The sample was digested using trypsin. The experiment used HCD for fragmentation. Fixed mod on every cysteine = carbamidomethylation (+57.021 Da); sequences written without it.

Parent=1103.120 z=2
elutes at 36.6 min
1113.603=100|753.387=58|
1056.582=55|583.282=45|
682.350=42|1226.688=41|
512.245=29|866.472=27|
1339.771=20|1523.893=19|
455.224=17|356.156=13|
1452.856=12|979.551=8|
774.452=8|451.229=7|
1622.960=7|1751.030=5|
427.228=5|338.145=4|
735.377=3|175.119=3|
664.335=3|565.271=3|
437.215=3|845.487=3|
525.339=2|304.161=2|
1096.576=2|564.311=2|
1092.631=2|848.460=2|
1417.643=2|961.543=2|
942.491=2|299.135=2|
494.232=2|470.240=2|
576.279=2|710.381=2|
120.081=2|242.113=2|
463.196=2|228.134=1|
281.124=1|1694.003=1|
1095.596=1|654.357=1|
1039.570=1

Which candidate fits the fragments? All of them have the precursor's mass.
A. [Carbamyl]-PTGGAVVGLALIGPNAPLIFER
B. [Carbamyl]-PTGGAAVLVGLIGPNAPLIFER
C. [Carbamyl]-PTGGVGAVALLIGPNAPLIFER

Option C. How many b and y ions match? 18 for A, 17 for B and 26 for C.

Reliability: 99%
Ion assignments:
- imm F, 120.081
- y1, 175.119
- internal-VGA, 228.134
- b2, 242.113
- b3-H2O, 281.124
- b3, 299.135
- y2, 304.161
- b4-H2O, 338.145
- b4, 356.156
- a5, 427.228
- b5-H2O, 437.215
- y3, 451.229
- b5, 455.224
- b6-H2O, 494.232
- b6, 512.245
- y4, 564.311
- b7-H2O, 565.271
- b7, 583.282
- a8, 654.357
- b8-H2O, 664.335
- b8, 682.350
- b9-H2O, 735.377
- b9, 753.387
- y6, 774.452
- y7, 845.487
- b10-H2O, 848.460
- b10, 866.472
- b11-H2O, 961.543
- b11, 979.551
- y9, 1056.582
- b12, 1092.631
- y10-H2O, 1095.596
- y10-NH3, 1096.576
- y10, 1113.603
- y11, 1226.688
- y12, 1339.771
- y13, 1452.856
- y14, 1523.893
- y15, 1622.960
- y16, 1694.003
- y17, 1751.030